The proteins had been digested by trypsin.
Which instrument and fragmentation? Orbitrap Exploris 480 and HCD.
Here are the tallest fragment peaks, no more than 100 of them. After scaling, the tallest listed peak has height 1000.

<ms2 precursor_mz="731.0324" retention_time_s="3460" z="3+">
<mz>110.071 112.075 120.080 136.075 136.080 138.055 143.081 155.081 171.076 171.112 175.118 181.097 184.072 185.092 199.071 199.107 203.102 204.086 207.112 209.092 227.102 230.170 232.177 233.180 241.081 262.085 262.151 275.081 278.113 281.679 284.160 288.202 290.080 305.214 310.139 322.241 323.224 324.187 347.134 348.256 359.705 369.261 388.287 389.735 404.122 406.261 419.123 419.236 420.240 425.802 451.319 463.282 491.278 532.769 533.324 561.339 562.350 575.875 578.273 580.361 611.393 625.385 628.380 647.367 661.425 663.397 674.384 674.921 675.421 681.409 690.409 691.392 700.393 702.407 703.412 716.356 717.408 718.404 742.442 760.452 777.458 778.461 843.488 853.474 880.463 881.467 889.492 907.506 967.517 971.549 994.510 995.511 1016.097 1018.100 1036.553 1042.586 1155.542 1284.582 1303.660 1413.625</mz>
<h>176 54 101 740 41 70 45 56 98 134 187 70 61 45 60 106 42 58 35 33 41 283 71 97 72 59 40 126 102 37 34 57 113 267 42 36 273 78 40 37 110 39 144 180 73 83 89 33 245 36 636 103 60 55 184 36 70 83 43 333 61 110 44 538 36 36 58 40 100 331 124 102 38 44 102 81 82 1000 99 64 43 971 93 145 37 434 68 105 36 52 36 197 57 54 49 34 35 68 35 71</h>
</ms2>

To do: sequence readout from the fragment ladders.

The precursor has m/z 731.0324 and charge 3+, which gives a neutral mass of 2190.075 Da.

y series | from C-terminus | start H2O + H+ (19.018):
y1 451.319: +432.301 = K(+304.21)
y2 580.361: +129.042 = E
y3 681.409: +101.048 = T
y4 778.461: +97.052 = P
y5 907.506: +129.045 = E
y6 1036.553: +129.047 = E
Remainder from the last y ion to MH+: 1154.53 = residues left unassigned

b series | from N-terminus | start H+ (1.007):
b1 420.240: +419.233 = D with the terminal +304.21
b2 533.324: +113.084 = L/I
b3 647.367: +114.043 = N
b4 718.404: +71.037 = A
b5 881.467: +163.063 = Y
b6 995.511: +114.044 = N
b7 1155.542: +160.031 = C(+57.02)
b8 1284.582: +129.040 = E
b9 1413.625: +129.043 = E

The spectrum is assigned to [+304.2071]-DINAYNC[+57.0215]EEPTEK[+304.2071], calculated mass 2190.076 Da. These steps cannot tell L from I.

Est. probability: 0.99
Peak annotations:
451.319 y1
580.361 y2
681.409 y3
778.461 y4
389.735 y4^2+
907.506 y5
1036.553 y6
420.240 b1
533.324 b2
647.367 b3
718.404 b4
881.467 b5
995.511 b6
1155.542 b7
1284.582 b8
1413.625 b9
562.350 y2-18
281.679 y2-18^2+
663.397 y3-18
760.452 y4-18
889.492 y5-18
700.393 b4-18
690.409 a4
853.474 a5
967.517 a6
171.112 int. PT-28
181.097 int. PT-18
199.107 int. PT
209.092 int. EP-18
227.102 int. EP
262.085 int. C[+57.0215]E-28
275.081 int. NC[+57.0215]
278.113 int. YN
290.080 int. C[+57.0215]E
404.122 int. NC[+57.0215]E
419.123 int. C[+57.0215]EE
136.075 Imm-Y
305.214 intact tag